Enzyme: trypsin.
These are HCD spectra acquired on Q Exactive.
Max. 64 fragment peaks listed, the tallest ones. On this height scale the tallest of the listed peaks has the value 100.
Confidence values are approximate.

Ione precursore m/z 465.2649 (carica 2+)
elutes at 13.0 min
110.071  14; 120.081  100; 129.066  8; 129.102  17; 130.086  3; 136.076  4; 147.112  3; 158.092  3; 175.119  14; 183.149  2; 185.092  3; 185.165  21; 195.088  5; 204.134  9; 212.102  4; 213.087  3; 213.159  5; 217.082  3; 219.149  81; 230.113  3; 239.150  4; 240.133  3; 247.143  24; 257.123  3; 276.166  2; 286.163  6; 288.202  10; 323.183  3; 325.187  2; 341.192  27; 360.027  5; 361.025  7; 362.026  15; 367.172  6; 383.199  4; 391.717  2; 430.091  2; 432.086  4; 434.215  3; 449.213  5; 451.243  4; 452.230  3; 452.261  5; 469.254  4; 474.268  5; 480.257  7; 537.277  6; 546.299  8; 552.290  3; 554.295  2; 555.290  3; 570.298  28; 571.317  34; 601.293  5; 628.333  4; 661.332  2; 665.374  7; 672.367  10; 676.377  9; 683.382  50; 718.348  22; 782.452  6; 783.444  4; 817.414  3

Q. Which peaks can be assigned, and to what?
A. 147.112 -> y1 +K, 204.134 -> y2 +G, 341.192 -> y3 +H, 469.254 -> y4 +Q, 570.298 -> y5 +T, 683.382 -> y6 +I, 782.452 -> y7 +V, 247.143 -> b2 +FV, 129.102 -> y1-H2O, 130.086 -> y1-NH3, 323.183 -> y3-H2O, 451.243 -> y4-H2O, 552.290 -> y5-H2O, 665.374 -> y6-H2O, 571.317 -> b5-H2O, 219.149 -> a2, 185.165 -> internal VI-CO, 195.088 -> internal HG, 212.102 -> internal TQ-H2O, 213.159 -> internal VI, 230.113 -> internal TQ, 367.172 -> internal TQH, 480.257 -> internal ITQH, 110.071 -> Imm-H, 120.081 -> Imm-F

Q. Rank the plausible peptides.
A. {"FVITQHGK": "99%"}

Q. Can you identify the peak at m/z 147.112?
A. m/z: 147.112 | Ion: y1 | Description: the last residue (K), charge 1+